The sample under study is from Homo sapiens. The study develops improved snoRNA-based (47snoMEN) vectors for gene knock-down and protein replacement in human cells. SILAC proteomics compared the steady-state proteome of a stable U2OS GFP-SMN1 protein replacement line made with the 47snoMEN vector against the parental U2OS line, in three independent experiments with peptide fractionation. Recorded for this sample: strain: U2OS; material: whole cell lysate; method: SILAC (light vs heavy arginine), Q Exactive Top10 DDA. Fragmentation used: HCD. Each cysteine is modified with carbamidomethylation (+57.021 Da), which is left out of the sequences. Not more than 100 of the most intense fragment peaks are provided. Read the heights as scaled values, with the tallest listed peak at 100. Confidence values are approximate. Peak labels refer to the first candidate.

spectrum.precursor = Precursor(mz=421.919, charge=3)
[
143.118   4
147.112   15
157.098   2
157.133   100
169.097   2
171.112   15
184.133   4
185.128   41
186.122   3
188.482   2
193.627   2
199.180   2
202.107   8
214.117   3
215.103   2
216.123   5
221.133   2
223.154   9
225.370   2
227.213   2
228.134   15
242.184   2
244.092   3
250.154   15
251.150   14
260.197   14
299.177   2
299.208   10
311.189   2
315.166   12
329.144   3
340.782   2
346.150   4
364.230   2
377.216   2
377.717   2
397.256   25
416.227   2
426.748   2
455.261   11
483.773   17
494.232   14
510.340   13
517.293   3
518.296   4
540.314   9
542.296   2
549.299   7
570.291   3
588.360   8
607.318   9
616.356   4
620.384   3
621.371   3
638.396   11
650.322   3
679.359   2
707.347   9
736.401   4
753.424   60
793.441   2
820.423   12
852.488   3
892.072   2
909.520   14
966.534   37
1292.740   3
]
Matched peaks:
147.112: y1 +K
260.197: y2 +I
397.256: y3 +H
510.340: y4 +I
638.396: y5 +Q
753.424: y6 +D
377.216: y6^2
852.488: y7 +V
426.748: y7^2
909.520: y8 +G
455.261: y8^2
966.534: y9 +G
483.773: y9^2
540.314: y10^2 +L
185.128: b2 +AI
242.184: y2-H2O
621.371: y5-NH3
311.189: y5-NH3^2
736.401: b8-H2O
157.133: a2
143.118: int. LG-CO
157.098: int. GV
171.112: int. LG
214.117: int. GGV
215.103: int. VD
223.154: int. IH-CO
228.134: int. LGG
244.092: int. DQ
251.150: int. IH
329.144: int. GGVD
494.232: int. DQIH
Top candidate: AILGGVDQIHIK (99%)
Chemical formula: C57H98N16O16 | Calculated mass: 1262.7347 Da | Matched intensity: 75% | Backbone bonds with an ion: 10 of 11 | Neutral mass: 1262.735 Da